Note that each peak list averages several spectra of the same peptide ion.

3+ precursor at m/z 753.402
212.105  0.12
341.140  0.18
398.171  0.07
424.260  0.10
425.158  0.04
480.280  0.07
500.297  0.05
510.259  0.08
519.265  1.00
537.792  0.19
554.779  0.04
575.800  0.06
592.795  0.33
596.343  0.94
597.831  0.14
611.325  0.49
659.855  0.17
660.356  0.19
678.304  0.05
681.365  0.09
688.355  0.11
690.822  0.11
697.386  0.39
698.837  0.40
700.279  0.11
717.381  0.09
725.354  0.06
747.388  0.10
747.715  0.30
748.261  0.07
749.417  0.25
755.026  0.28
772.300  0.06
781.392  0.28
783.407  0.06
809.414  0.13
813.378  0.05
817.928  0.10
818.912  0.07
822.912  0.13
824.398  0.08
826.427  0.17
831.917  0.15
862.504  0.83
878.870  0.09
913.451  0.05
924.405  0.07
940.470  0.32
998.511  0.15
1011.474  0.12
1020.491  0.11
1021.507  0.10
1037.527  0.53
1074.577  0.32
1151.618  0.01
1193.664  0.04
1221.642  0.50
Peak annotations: 596.343 y5, 697.386 y6 +T, 826.427 y7 +E, 940.470 y8 +N, 1037.527 y9 +P, 519.265 y9 2+, 592.795 y10 2+ +F, 698.837 y12 2+ +PD, 424.260 b4, 749.417 b7 +PLD, 862.504 b8 +I, 480.280 b9 2+ +P, 1074.577 b10 +D, 537.792 b10 2+, 1221.642 b11 +F, 611.325 b11 2+, 659.855 b12 2+ +P, 781.392 b14 2+ +NE, 831.917 b15 2+ +T, 1020.491 y9-NH3, 510.259 y9-H2O 2+, 822.912 b15-H2O 2+, 1193.664 a11, 747.388 p-H2O 3+, 747.715 p-NH3 3+, 341.140 int. PNE, 700.279 int. PDFPNE, 660.356 b12 2+ isotope, 1021.507 y9-NH3 isotope
Best hit: APVRPLDIPDFPNETPPNLR (0.99)
Modified residues: none
Calculated mass: 2257.1855 Da
Order not fixed by the main ion series: A1-R4, P5-D7, P16-R20

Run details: Source species: Zea mays. The fragmentation method was CID.